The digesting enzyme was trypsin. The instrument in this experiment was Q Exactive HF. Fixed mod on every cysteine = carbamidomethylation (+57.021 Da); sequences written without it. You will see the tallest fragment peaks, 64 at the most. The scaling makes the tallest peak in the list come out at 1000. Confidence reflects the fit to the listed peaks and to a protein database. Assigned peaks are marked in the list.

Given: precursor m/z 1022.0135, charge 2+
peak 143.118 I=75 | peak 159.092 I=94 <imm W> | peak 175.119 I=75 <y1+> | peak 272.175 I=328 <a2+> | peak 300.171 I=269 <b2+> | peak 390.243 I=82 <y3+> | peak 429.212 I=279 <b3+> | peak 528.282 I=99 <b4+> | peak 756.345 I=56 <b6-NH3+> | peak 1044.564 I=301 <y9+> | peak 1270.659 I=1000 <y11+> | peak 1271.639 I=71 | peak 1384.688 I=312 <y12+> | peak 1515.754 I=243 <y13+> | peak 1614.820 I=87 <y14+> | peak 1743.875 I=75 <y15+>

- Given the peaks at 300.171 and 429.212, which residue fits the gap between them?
  The difference is 129.041, which corresponds to glutamate (E), residue mass 129.043.

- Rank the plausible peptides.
  WIEVMNPEPVELTDKSR (near certain)

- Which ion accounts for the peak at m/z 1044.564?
  At m/z 1044.564: y9+, corresponding to the last 9 residues (PVELTDKSR), charge 1+.

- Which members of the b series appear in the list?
  b2, b3 and b4.

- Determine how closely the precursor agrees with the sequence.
  Using the theoretical m/z of 1022.0144, one obtains an error of -0.9 ppm.